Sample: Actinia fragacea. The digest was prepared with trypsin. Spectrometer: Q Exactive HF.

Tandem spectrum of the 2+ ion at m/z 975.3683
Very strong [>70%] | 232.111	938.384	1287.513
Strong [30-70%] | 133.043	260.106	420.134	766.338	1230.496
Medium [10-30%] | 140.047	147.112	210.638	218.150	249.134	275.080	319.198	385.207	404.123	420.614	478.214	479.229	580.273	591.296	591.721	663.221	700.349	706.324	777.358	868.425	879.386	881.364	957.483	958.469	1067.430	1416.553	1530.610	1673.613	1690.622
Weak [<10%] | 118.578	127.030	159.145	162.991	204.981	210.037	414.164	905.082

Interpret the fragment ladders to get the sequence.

The precursor sits at m/z 975.3683 with charge 2+, so the neutral mass is 1948.722 Da.

y-ion series, C-terminus onward, starting at 19.018 (water plus a proton):
y1 147.112: +128.094 = K
y2 218.150: +71.038 = A
y3 319.198: +101.048 = T
y4 479.229: +160.031 = C(+57.02)
y5 580.273: +101.044 = T
y? 766.338: +186.065 = a gap that fits W, or A + D, or E + G (order open)
y? 881.364: +115.026 = D
y? 938.384: +57.020 = G
y? 1067.430: +129.046 = E
y? 1230.496: +163.066 = Y
y? 1287.513: +57.017 = G
y? 1416.553: +129.040 = E
y? 1530.610: +114.057 = N
y? 1690.622: +160.012 = C(+57.02)
Whole peptide (MH+) minus the last y ion: 259.11 = a gap that fits C(+57.02) + V, or M + Q (order open)

b ions, from the N-terminus, starting at a proton (1.007):
b2 260.106: +259.099 = a gap that fits C(+57.02) + V, or M + Q (order open)
b3 420.134: +160.028 = C(+57.02)
b5 663.221: +243.087 = a gap that fits D + Q, or E + N, or G + W (order open)

What the steps support is [259.099]C[+57.0215]NEGYEGD[186.065]TC[+57.0215]TAK; they leave the rest open.

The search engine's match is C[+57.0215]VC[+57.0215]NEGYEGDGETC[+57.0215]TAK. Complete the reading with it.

Gap 259.099 -> C[+57.0215]V (259.099)
Gap 186.065 -> GE (186.064)
Calculated mass 1948.724 Da; observed 1948.722 Da.

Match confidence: 0.99
Peak labels: 133.04 a1, 147.11 y1, 218.15 y2, 232.11 a2, 260.11 b2, 275.08 C[+57.0215]N internal, 319.20 y3, 404.12 C[+57.0215]NE internal, 420.13 b3, 479.23 y4, 580.27 y5, 663.22 b5, 766.34 y7, 881.36 y8, 938.38 y9, 1067.43 y10, 1230.50 y11, 1287.51 y12, 1416.55 y13, 1530.61 y14, 1673.61 y15-NH3, 1690.62 y15